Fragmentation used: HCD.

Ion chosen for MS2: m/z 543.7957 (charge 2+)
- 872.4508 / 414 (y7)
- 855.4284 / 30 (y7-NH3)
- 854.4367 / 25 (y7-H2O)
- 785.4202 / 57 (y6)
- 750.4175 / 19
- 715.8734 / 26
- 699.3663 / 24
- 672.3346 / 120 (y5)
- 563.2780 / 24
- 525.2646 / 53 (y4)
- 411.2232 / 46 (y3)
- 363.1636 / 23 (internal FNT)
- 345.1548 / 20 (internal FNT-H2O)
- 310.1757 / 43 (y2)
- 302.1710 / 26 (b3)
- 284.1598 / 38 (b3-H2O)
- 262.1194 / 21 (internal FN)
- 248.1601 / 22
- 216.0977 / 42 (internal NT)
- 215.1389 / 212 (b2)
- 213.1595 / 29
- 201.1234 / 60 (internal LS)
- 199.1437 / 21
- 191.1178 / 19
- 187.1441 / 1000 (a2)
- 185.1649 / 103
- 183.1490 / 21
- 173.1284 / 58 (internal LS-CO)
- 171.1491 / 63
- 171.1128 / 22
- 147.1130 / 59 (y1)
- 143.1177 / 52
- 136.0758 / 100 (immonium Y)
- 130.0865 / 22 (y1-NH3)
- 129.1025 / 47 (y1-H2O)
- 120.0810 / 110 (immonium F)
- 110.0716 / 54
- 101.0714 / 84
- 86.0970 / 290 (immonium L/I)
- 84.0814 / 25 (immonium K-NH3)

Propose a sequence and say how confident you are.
{"TLSLFNTYK": "near certain, 99%"}

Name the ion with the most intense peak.
Peak m/z 187.1441 -> a2: the first 2 residues (TL), charge 1+, minus CO.

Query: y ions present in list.
y1, y2, y3, y4, y5, y6 and y7.